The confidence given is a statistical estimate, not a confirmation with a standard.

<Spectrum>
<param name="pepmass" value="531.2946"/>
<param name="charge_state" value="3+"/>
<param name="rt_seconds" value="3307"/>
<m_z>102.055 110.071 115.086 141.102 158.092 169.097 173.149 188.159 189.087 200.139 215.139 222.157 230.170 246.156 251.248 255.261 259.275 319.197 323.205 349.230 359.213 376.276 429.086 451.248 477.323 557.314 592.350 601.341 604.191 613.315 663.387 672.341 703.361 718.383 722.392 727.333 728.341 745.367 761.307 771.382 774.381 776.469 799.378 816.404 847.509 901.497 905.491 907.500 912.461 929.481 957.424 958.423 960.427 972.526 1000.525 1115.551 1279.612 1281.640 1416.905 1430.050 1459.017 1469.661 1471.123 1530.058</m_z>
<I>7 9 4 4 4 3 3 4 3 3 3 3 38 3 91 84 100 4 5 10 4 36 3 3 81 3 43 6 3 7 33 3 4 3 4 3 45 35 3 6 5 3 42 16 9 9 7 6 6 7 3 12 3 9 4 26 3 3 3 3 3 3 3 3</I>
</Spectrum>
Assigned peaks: 376.276 y1 +K[TMT6plex]; 477.323 y2 +T; 592.350 y3 +N[Deamidated]; 663.387 y4 +A; 776.469 y5 +L; 847.509 y6 +A; 359.213 b1 +[TMT6plex]-E; 745.367 b4 +RDD; 816.404 b5 +A; 929.481 b6 +L; 1000.525 b7 +A; 1115.551 b8 +N[Deamidated]; 613.315 b3-NH3; 728.341 b4-NH3; 799.378 b5-NH3; 912.461 b6-NH3; 901.497 a6; 972.526 a7; 102.055 immonium E; 230.170 intact tag
Rank 1: [TMT6plex]-ERDDALAN[Deamidated]TK[TMT6plex]
Confidence: very strong
Theoretical neutral mass: 1590.8619 Da
Mass error: +0.0 ppm
Taxon: Mytilus galloprovincialis
Neutral mass: 1590.862 Da
Stretches of unproven order: R2-D4

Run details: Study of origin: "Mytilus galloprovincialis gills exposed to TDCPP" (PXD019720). The biological material was derived from Mytilus galloprovincialis. Sample details: run type: fraction series; material: gills; mixed conditions: control, solvent control (acetone) and TDCPP 10 µg/L at 7 and 28 days; extract: high pH reversed-phase peptide fraction; fraction: fraction 1. The digestion used trypsin. Mass spectrometer: LTQ Orbitrap Elite.